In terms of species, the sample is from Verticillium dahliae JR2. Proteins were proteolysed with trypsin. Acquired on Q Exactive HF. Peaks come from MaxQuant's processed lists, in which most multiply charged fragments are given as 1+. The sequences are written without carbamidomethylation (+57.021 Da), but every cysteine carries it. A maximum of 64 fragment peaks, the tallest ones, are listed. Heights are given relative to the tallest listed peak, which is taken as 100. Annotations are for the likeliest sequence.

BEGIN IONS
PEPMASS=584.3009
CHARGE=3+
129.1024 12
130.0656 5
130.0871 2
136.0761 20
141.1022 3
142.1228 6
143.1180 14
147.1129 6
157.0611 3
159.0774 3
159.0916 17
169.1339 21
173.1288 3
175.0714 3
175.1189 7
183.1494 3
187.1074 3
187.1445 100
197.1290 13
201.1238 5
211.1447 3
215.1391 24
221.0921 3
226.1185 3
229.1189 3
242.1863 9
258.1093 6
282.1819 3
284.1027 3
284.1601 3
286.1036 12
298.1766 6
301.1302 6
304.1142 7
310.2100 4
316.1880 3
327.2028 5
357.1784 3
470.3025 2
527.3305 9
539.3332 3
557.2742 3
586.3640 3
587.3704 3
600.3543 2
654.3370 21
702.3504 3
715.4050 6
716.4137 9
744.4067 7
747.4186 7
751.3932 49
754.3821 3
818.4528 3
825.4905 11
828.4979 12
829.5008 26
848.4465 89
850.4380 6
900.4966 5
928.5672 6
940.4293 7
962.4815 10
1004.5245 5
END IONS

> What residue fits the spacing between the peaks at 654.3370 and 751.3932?
The gap is 97.0562, which matches proline (P), residue mass 97.0528.

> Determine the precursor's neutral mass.
Taking the proton mass 1.00728 off the m/z and then multiplying by 3 gives 1749.881 Da.

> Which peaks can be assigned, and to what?
y1 = 147.1129, y5 = 654.3370, y6 = 751.3932, y7 = 848.4465, y8 = 962.4815, b2 = 215.1391, b3 = 316.1880, y1-H2O = 129.1024, y1-NH3 = 130.0871, y2-H2O = 242.1863, b2-H2O = 197.1290, b3-H2O = 298.1766, a2 = 187.1445, int(SS-H2O) = 157.0611, int(LS-CO) = 173.1288, int(SS) = 175.0714, int(LS) = 201.1238, int(WN) = 301.1302, imm(W) = 159.0916

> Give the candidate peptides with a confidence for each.
1. TITLSSWNPPPCHLK | 0.99

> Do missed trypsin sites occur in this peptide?
No missed cleavages.

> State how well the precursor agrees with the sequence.
m/z (calc) = 584.3030; error = -3.6 ppm.

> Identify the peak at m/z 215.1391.
The ion b2 accounts for m/z 215.1391: the first 2 residues (TI), charge 1+.